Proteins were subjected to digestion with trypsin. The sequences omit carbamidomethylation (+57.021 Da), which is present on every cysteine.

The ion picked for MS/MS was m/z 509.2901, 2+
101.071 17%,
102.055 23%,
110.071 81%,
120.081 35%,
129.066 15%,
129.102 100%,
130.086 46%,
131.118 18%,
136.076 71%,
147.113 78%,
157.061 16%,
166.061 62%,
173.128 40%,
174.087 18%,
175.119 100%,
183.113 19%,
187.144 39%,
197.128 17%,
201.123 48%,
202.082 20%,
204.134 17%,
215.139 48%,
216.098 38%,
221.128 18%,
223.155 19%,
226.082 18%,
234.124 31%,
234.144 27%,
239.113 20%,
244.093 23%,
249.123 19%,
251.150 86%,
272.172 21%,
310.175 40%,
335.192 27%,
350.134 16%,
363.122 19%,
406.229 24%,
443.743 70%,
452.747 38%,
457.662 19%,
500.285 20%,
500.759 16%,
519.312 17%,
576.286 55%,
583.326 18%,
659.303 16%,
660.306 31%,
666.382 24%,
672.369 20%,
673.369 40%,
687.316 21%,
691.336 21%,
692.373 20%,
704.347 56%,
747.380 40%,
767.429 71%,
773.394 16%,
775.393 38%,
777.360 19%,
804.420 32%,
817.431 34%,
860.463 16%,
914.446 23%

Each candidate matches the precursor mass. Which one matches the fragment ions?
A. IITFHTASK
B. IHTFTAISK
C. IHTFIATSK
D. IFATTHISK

IHTFIATSK, candidate C. Series b and y, matched ions: 4 for A, 7 for B, 9 for C and 3 for D.

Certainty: very strong, 99%
Annotated peaks: H immonium (110.071) | F immonium (120.081) | y1-H2O (129.102) | y1-NH3 (130.086) | y1 (147.113) | a2 (223.155) | y2 (234.144) | b2 (251.150) | y3 (335.192) | y4 (406.229) | y8-H2O 2+ (443.743) | y8 2+ (452.747) | precursor-H2O 2+ (500.285) | y5 (519.312) | y6 (666.382) | y7 (767.429)